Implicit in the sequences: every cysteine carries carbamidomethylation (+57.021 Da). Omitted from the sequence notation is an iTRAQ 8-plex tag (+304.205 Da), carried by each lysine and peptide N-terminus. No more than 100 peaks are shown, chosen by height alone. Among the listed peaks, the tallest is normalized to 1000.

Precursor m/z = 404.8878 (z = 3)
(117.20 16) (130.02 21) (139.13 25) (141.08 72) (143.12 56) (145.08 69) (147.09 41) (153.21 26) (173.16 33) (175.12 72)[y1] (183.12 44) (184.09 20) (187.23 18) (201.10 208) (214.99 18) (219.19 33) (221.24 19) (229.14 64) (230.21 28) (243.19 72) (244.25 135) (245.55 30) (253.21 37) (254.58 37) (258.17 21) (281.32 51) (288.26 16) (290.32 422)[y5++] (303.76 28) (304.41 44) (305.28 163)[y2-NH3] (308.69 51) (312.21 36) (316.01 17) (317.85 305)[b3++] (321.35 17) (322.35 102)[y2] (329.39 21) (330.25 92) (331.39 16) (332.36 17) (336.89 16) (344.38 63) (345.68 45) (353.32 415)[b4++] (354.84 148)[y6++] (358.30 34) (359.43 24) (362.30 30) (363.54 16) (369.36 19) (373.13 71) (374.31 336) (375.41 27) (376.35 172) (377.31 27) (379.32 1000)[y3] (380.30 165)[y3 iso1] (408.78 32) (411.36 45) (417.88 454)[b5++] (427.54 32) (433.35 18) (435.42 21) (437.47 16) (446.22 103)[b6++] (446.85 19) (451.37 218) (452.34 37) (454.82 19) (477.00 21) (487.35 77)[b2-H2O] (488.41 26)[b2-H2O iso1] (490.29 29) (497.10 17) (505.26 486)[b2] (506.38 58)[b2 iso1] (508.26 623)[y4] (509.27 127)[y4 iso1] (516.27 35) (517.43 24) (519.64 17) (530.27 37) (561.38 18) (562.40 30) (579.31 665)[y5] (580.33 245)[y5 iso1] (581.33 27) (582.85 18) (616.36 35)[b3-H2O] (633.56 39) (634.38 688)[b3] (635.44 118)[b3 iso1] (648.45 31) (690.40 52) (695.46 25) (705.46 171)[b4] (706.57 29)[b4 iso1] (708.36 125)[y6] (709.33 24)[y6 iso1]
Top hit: SLEAEGFR
Chance of being right: 0.99
Modifications: only the fixed ones
Elemental formula: C46[13C]7H85N14[15N]O17
Mass error: -3.1 ppm
Explained intensity: 67%
Cleavages seen: 6 of 7
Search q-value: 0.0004
Precursor neutral mass: 1211.642 Da
Stretches of unproven order: S1-L2

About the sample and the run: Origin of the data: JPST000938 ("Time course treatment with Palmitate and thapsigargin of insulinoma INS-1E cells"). The sample under study is from Rattus rattus. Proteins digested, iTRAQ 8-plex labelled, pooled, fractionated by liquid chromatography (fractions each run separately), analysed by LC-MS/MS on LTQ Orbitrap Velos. The sample: material: INS-1E insulinoma cells; strain: INS-1E. Proteolysis was carried out with trypsin. Spectra from LTQ Orbitrap Velos, fragmentation method CID. Fragments were measured at unit resolution, so match them within 0.5 m/z.